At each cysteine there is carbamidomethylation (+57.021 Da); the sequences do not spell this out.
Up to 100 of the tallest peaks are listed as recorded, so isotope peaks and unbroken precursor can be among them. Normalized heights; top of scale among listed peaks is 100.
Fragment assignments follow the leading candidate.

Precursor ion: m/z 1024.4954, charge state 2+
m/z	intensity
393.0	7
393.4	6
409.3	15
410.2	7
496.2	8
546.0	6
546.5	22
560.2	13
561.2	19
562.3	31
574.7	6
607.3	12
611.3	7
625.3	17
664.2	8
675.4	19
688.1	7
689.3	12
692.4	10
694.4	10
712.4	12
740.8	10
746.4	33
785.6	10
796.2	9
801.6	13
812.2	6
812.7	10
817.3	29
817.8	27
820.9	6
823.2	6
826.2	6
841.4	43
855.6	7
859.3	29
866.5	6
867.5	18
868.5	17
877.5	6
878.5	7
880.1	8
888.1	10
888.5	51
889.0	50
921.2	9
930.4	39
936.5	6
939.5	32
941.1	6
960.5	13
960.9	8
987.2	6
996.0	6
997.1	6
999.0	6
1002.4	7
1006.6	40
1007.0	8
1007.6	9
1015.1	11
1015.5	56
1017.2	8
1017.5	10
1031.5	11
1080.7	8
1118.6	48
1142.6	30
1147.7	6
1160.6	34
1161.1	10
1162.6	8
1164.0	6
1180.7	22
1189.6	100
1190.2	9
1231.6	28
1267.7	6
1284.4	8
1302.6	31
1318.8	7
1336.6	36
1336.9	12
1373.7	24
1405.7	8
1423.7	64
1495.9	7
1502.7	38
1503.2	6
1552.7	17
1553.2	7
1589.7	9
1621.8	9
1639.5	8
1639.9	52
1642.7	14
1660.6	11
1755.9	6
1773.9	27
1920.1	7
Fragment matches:
y12	1189.6
y14	1423.7
p-H2O++	1015.5
y16	1639.9
y9	888.5
y17++	889.0
y11	1118.6
b8-H2O	841.4
b9	930.4
b15	1502.7
y13	1336.6
b11	1160.6
y7	746.4
y18++	939.5
b13	1302.6
b8	859.3
y8	817.3
b12	1231.6
b18	1773.9
b14	1373.7
y5	546.5
y6	675.4
b6	625.3
y15	1552.7
b4	409.3
b17-H2O	1642.7
b7 or y14++	712.4
b6-H2O	607.3
b17	1660.6
b10	1031.5
b7-H2O	694.4
y10	1017.5
y16-H2O	1621.8
b16	1589.7
y14-H2O	1405.7
b5	496.2
y13-H2O	1318.8
b18-H2O	1755.9
y19++	996.0
Top hit: GITHSESFATEAAAESALQK
Conf.: 99%
Modified residues: none; Monoisotopic mass: 2046.9858 Da; Precursor mass error: -4.7 ppm; Share of listed intensity explained: 63%; Bonds covered: 18 of 19; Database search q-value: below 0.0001; Organism: Prymnesium parvum; Stretches of unproven order: Q19-K20

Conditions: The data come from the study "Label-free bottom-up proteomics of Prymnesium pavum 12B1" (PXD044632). Sample origin: Prymnesium parvum. Recorded for this sample: strain: 12B1; material: lyophilized cell pellet; extract: tryptic peptides (urea/SDS lysate). The digest was prepared with trypsin. Fragmentation by CID; spectra measured on Orbitrap Fusion. Fragments were measured at unit resolution, so match them within 0.5 m/z.